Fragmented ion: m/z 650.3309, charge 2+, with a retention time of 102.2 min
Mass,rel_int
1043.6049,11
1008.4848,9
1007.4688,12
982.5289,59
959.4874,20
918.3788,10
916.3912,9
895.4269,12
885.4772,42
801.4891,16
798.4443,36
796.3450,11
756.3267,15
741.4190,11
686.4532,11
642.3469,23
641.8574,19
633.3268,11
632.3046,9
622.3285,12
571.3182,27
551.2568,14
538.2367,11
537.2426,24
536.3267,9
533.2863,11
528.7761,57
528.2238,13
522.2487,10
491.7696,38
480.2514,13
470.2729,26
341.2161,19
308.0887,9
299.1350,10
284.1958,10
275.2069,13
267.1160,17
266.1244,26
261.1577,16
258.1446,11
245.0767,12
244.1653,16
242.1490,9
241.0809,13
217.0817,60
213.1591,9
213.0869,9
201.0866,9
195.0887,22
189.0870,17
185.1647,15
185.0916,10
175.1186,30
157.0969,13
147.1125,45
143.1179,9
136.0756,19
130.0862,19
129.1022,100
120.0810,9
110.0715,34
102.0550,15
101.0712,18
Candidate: SETPSGGITPTPR
Estimated confidence: 99%
Chemical formula: C54H90N16O21
Precursor error: +0.5 ppm
Matched intensity: 30%
Species: Danio rerio
Measured neutral mass: 1298.647 Da
Residues whose order the peaks leave open: S1-E2, G7-I8, P10-P12
Identified fragments: y1 (175.12), y4 (470.27), y5 (571.32), y7 (741.42), y8 (798.44), y9 (885.48), y10 (982.53), y10^2 (491.77), b2 (217.08), y11-H2O^2 (533.29), a2 (189.09), internal-PSGG (299.14), immonium E (102.06)

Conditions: Organism: Danio rerio. Sample details: material: whole brain homogenate. For digestion, trypsin was used. Spectrometer: Q Exactive.